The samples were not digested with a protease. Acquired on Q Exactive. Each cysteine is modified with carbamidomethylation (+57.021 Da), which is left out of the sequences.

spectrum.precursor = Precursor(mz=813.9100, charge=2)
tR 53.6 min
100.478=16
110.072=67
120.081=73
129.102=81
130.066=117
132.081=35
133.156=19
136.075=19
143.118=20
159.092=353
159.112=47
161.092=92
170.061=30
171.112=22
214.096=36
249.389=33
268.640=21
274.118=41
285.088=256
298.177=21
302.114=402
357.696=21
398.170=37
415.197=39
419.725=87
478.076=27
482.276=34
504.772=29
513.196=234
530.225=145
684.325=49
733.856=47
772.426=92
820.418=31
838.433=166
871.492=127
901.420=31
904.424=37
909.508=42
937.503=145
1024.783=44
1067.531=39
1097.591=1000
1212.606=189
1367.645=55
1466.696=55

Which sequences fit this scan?
WDLDPEVRPTSAVAA
Estimated confidence: very strong, 99%

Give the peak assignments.
- y2 +AA, 161.092
- y8, 772.426
- y9 +V, 871.492
- y11 +PE, 1097.591
- y12 +D, 1212.606
- b2 +WD, 302.114
- b3 +L, 415.197
- b4 +D, 530.225
- b12, 1367.645
- b12²⁺, 684.325
- b13 +V, 1466.696
- b13²⁺, 733.856
- a2, 274.118
- int AV-CO, 143.118
- int AV, 171.112
- imm W, 159.092

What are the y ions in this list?
y2, y8, y9, y11 and y12.

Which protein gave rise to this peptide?
Apolipoprotein C-III (APOC3, P02656), residues 85 to 99.